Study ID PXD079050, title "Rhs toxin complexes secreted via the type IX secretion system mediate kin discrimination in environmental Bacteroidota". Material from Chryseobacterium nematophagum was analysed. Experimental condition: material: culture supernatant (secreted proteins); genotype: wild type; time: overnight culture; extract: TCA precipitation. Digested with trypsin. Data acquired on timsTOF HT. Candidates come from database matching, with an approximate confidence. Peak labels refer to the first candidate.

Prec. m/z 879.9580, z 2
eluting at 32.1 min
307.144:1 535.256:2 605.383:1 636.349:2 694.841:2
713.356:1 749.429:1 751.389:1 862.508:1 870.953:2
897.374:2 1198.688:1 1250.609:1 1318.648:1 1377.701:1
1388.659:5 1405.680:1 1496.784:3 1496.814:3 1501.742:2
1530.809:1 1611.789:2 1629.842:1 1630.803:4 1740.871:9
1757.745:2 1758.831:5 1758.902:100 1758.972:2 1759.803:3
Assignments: [(307.14, "y2 +C[Carbamidomethyl]K"), (535.26, "y4 +EV"), (1318.65, "y11"), (1530.81, "y13 +VL"), (870.95, "precursor-H2O²⁺"), (1758.90, "precursor")]
Match: LDVLANKNQDIEVC[Carbamidomethyl]K - fairly confident, 90%
Chemical formula: C74H127N21O26S | Theoretical neutral mass: 1757.8982 Da | Cleavages seen: 4 of 14 | Observed mass: 1757.901 Da